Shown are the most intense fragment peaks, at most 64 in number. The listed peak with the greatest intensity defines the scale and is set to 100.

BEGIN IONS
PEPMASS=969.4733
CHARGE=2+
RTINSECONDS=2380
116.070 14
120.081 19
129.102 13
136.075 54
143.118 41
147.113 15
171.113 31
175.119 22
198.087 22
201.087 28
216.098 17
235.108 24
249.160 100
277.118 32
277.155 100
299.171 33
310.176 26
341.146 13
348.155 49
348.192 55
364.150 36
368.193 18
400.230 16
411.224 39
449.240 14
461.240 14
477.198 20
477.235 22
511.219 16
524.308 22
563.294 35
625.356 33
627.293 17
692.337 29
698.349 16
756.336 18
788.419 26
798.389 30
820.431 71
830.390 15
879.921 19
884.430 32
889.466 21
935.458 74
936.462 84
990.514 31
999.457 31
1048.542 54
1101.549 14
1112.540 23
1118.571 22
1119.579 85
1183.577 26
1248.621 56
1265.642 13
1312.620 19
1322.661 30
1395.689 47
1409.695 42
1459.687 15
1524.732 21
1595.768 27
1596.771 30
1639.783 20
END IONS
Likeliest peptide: AVQSE[Methyl]SGFQTTYTLTYK
Conf.: good, 90%
PTMs: methylation on E5
Precursor error: -5.0 ppm
Share of listed intensity explained: 32%
Backbone bonds with an ion: 14 of 16
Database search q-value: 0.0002
Residues the ladder does not order: A1-V2, S4-E5
Ions assigned: 120.081 (Imm-F), 129.102 (y1-H2O), 136.075 (Imm-Y), 143.118 (a2), 147.113 (y1), 171.113 (b2), 299.171 (b3), 310.176 (y2), 368.193 (b4-H2O), 411.224 (y3), 524.308 (y4), 625.356 (y5), 788.419 (y6), 884.430 (y15^2+), 889.466 (y7), 990.514 (y8), 1101.549 (y9-NH3), 1118.571 (y9), 1248.621 (y10-NH3), 1265.642 (y10), 1322.661 (y11), 1409.695 (y12), 1639.783 (y14)

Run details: Organism: Prevotella intermedia ATCC 25611 = DSM 20706. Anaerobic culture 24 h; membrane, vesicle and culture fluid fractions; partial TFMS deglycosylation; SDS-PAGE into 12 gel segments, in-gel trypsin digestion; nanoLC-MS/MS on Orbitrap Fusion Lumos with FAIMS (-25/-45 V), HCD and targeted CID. Sample details: strain: ATCC 25611; medium: brain-heart infusion and tryptic soy broth with hemin, vitamin K and cysteine; time: 24 h growth. Protease used: trypsin. Instrument | Orbitrap Fusion Lumos.